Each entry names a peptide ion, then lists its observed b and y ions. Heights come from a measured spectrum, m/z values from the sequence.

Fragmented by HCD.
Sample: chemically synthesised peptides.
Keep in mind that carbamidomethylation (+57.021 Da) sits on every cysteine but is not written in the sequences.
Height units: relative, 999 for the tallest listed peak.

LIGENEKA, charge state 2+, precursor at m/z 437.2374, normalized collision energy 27
218.150 60 y2
227.175 130 b2
347.193 10 y3
380.695 30 y7²⁺
461.235 40 y4
590.278 20 y5
647.299 999 y6
760.384 190 y7

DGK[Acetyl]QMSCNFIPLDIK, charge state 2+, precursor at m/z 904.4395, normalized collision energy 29
147.113 30 y1
260.197 110 y2
343.161 320 b3
375.224 90 y3
471.220 80 b4
585.361 999 y5
602.260 70 b5
698.445 90 y6
845.513 20 y7
1110.434 80 b9
1119.587 70 y9
1206.619 160 y10
1223.518 20 b10
1337.659 120 y11
1465.718 50 y12

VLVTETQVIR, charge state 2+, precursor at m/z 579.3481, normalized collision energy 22
175.119 90 y1
213.160 999 b2
288.203 70 y2
312.228 300 b3
387.271 50 y3
413.276 80 b4
423.738 30 y7²⁺
473.272 380 y8²⁺
515.330 70 y4
529.814 80 y9²⁺
542.318 60 b5
616.378 210 y5
643.366 20 b6
745.420 180 y6
771.425 20 b7
846.468 659 y7
870.493 30 b8
945.536 639 y8
983.577 20 b9
1058.620 30 y9

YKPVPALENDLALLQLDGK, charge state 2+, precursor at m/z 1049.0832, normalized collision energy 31
147.113 50 y1
204.134 320 y2
292.166 360 b2
319.161 280 y3
389.218 60 b3
432.245 290 y4
488.287 150 b4
560.304 260 y5
656.351 90 b12²⁺
673.388 310 y6
712.893 30 b13²⁺
721.398 20 y13²⁺
769.435 70 b14²⁺
786.472 260 y7
805.443 999 y15²⁺
854.978 40 y16²⁺
857.509 220 y8
898.503 20 b8
903.504 160 y17²⁺
967.552 70 y18²⁺
970.593 170 y9
1012.546 10 b9
1085.620 90 y10
1127.573 40 b10
1199.663 160 y11
1240.657 20 b11
1311.694 70 b12
1328.706 170 y12
1424.778 60 b13
1441.790 110 y13
1512.827 70 y14
1537.862 50 b14
1609.880 729 y15
1665.921 20 b15
1708.948 30 y16
1806.001 130 y17
1894.032 10 b17

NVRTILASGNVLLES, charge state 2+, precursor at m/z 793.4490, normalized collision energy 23
235.092 161 y2
348.177 193 y3
461.261 129 y4
513.788 258 b10²⁺
563.322 999 b11²⁺
584.352 129 b5
619.864 935 b12²⁺
676.406 612 b13²⁺
731.393 32 y7
740.928 387 b14²⁺
768.473 258 b7
818.425 64 y8
855.505 64 b8
889.463 64 y9
912.526 32 b9
1026.569 129 b10
1125.637 451 b11
1238.722 419 b12
1351.806 193 b13

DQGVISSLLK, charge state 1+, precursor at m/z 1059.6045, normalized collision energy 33
147.113 110 y1
244.093 250 b2
260.197 200 y2
301.114 689 b3
373.281 130 y3
400.183 999 b4
460.313 360 y4
513.267 310 b5
547.345 619 y5
600.299 110 b6
660.429 380 y6
687.331 130 b7
759.497 30 y7
800.415 140 b8
816.519 140 y8
913.499 60 b9
944.578 190 y9

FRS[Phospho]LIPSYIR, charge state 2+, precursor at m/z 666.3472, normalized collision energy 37
175.119 539 y1
288.203 40 y2
304.177 220 b2
451.266 60 y3
471.175 60 b3
538.298 40 y4
635.351 999 y5
697.343 110 b5
748.435 230 y6
861.519 320 y7

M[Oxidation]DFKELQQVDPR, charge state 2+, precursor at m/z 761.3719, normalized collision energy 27
175.119 30 y1
263.070 30 b2
272.172 999 y2
387.199 20 y3
410.138 50 b3
486.267 10 y4
538.233 10 b4
614.326 20 y5
630.341 70 y10²⁺
667.276 30 b5
742.384 30 y6
780.360 30 b6
855.468 30 y7
908.418 20 b7
984.511 60 y8
1036.477 10 b8
1112.606 20 y9
1135.545 20 b9
1250.572 360 b10

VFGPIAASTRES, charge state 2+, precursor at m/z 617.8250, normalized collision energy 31
106.050 10 y1
247.144 260 b2
304.166 130 b3
391.194 30 y3
401.218 10 b4
417.719 10 y8²⁺
466.246 460 y9²⁺
492.241 90 y4
494.757 150 y10²⁺
514.302 30 b5
568.291 60 y11²⁺
579.273 390 y5
585.340 30 b6
650.310 749 y6
721.348 999 y7
834.432 190 y8
931.484 200 y9
988.506 729 y10
1135.574 80 y11